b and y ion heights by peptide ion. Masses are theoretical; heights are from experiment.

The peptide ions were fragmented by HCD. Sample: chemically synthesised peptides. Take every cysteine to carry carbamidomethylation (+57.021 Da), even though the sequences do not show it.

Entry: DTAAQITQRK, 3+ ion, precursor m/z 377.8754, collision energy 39
ion 147.113: 17 y1
ion 217.082: 13 b2
ion 266.664: 6 y4(2+)
ion 303.214: 13 y2
ion 323.206: 4 y5(2+)
ion 422.754: 9 y7(2+)
ion 431.272: 22 y3
ion 532.320: 100 y4
ion 645.404: 66 y5
ion 773.463: 21 y6
ion 844.500: 7 y7

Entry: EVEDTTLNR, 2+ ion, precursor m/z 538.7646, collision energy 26
ion 175.119: 7 y1
ion 229.118: 26 b2
ion 289.162: 30 y2
ion 302.674: 1 y5(2+)
ion 358.161: 4 b3
ion 402.246: 31 y3
ion 424.709: 7 y7(2+)
ion 473.188: 2 b4
ion 474.243: 3 y8(2+)
ion 503.294: 51 y4
ion 574.235: 2 b5
ion 604.341: 48 y5
ion 719.368: 70 y6
ion 848.411: 100 y7
ion 947.479: 2 y8

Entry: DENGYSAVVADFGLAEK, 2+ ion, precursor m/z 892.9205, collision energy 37
ion 147.113: 29 y1
ion 245.077: 76 b2
ion 276.155: 30 y2
ion 347.193: 80 y3
ion 359.120: 21 b3
ion 416.141: 74 b4
ion 460.277: 37 y4
ion 517.298: 77 y5
ion 579.205: 4 b5
ion 664.366: 100 y6
ion 737.274: 4 b7
ion 779.393: 49 y7
ion 850.430: 67 y8
ion 949.499: 65 y9
ion 1048.567: 33 y10
ion 1119.604: 21 y11
ion 1206.636: 37 y12
ion 1369.700: 3 y13
ion 1426.721: 4 y14

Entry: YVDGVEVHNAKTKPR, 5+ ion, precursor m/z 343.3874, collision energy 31
ion 136.589: 3 y2(2+)
ion 175.119: 83 y1
ion 251.161: 10 y4(2+)
ion 263.139: 39 b2
ion 272.172: 100 y2
ion 315.208: 6 y5(2+)
ion 317.854: 56 y8(3+)
ion 350.727: 11 y6(2+)
ion 350.877: 12 y9(3+)
ion 378.166: 6 b3
ion 393.891: 5 y10(3+)
ion 400.267: 39 y3
ion 407.748: 43 y7(2+)
ion 435.187: 24 b4
ion 476.278: 94 y8(2+)
ion 501.314: 80 y4
ion 525.812: 21 y9(2+)
ion 534.256: 7 b5
ion 590.333: 22 y10(2+)
ion 629.409: 22 y5
ion 668.378: 6 y12(2+)
ion 700.446: 23 y6
ion 814.489: 32 y7
ion 951.548: 4 y8

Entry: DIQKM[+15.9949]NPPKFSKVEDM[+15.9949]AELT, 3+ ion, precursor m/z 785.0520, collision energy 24
ion 120.066: 26 y1
ion 229.118: 16 b2
ion 233.150: 63 y2
ion 357.177: 11 b3
ion 608.313: 5 b10(2+)
ion 707.350: 5 y12(2+)
ion 715.877: 11 b12(2+)
ion 746.350: 32 b6
ion 765.411: 16 b13(2+)
ion 804.403: 11 y14(2+)
ion 829.932: 21 b14(2+)
ion 887.446: 26 b15(2+)
ion 934.942: 5 y16(2+)
ion 960.963: 11 b16(2+)
ion 996.482: 21 b17(2+)
ion 998.990: 11 y17(2+)
ion 1061.003: 100 b18(2+)
ion 1117.545: 26 b19(2+)

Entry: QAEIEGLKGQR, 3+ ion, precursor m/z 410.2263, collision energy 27
ion 175.119: 24 y1
ion 200.103: 12 b2
ion 244.651: 6 y4(2+)
ion 329.146: 6 b3
ion 329.703: 29 y6(2+)
ion 360.199: 82 y3
ion 394.225: 100 y7(2+)
ion 488.294: 59 y4
ion 601.378: 12 y5
ion 658.399: 47 y6
ion 787.442: 53 y7

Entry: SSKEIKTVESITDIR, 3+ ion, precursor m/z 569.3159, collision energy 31
ion 175.071: 6 b2
ion 175.119: 7 y1
ion 288.203: 100 y2
ion 303.166: 4 b3
ion 387.721: 5 b7(2+)
ion 403.230: 6 y3
ion 432.209: 10 b4
ion 437.256: 3 b8(2+)
ion 501.777: 3 b9(2+)
ion 504.278: 23 y4
ion 545.293: 16 b5
ion 581.327: 3 y10(2+)
ion 601.835: 1 b11(2+)
ion 617.362: 7 y5
ion 637.869: 2 y11(2+)
ion 673.388: 3 b6
ion 702.391: 4 y12(2+)
ion 704.394: 20 y6
ion 709.872: 6 b13(2+)
ion 766.438: 4 y13(2+)
ion 774.436: 2 b7
ion 833.436: 15 y7
ion 873.504: 1 b8
ion 932.505: 4 y8
ion 1002.547: 1 b9
ion 1033.552: 4 y9
ion 1089.579: 2 b10

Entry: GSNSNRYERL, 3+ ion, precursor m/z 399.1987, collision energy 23
ion 145.061: 11 b2
ion 288.203: 1 y2
ion 368.709: 2 y5(2+)
ion 417.246: 1 y3
ion 425.730: 7 y6(2+)
ion 469.246: 35 y7(2+)
ion 526.268: 100 y8(2+)
ion 569.784: 3 y9(2+)
ion 580.309: 2 y4

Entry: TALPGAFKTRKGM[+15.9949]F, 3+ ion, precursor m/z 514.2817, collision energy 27
ion 166.086: 1 y1
ion 173.092: 23 b2
ion 286.176: 6 b3
ion 579.808: 5 y10(2+)
ion 628.334: 100 y11(2+)
ion 684.876: 27 y12(2+)
ion 720.395: 5 y13(2+)

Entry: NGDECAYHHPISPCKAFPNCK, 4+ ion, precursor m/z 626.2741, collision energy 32
ion 147.113: 16 y1
ion 172.072: 24 b2
ion 259.623: 7 y4(2+)
ion 287.099: 14 b3
ion 307.143: 20 y2
ion 333.157: 2 y5(2+)
ion 416.141: 3 b4
ion 421.186: 11 y3
ion 432.723: 3 y7(2+)
ion 473.569: 11 y12(3+)
ion 518.239: 100 y4
ion 519.255: 29 y13(3+)
ion 561.265: 32 y9(2+)
ion 564.941: 10 y14(3+)
ion 604.781: 32 y10(2+)
ion 613.263: 5 b16(3+)
ion 619.296: 11 y15(3+)
ion 642.975: 15 y16(3+)
ion 661.323: 6 y11(2+)
ion 662.286: 2 b17(3+)
ion 665.308: 44 y5
ion 696.318: 24 y17(3+)
ion 709.850: 53 y12(2+)
ion 736.345: 43 y6
ion 739.333: 14 y18(3+)
ion 739.810: 4 b13(2+)
ion 777.675: 12 y19(3+)
ion 778.379: 29 y13(2+)
ion 796.682: 32 y20(3+)
ion 819.825: 4 b14(2+)
ion 846.909: 11 y14(2+)
ion 864.440: 11 y7
ion 928.440: 7 y15(2+)
ion 963.959: 3 y16(2+)
ion 1084.390: 3 b9
ion 1121.523: 14 y9
ion 1208.555: 8 y10
ion 1418.692: 6 y12

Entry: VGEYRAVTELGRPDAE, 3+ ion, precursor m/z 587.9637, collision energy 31
ion 148.060: 15 y1
ion 157.097: 14 b2
ion 219.098: 3 y2
ion 286.140: 4 b3
ion 303.156: 1 b5(2+)
ion 338.674: 4 b6(2+)
ion 379.196: 4 y7(2+)
ion 388.208: 3 b7(2+)
ion 431.177: 7 y4
ion 438.732: 4 b8(2+)
ion 494.241: 4 y9(2+)
ion 503.254: 5 b9(2+)
ion 587.278: 2 y5
ion 605.304: 2 b5
ion 644.300: 50 y6
ion 657.344: 3 y12(2+)
ion 666.357: 6 b12(2+)
ion 676.341: 12 b6
ion 738.876: 28 y13(2+)
ion 757.384: 32 y7
ion 772.397: 14 b14(2+)
ion 775.410: 14 b7
ion 803.397: 25 y14(2+)
ion 807.915: 9 b15(2+)
ion 831.908: 100 y15(2+)
ion 876.457: 5 b8
ion 886.427: 12 y8
ion 987.474: 12 y9
ion 1005.500: 16 b9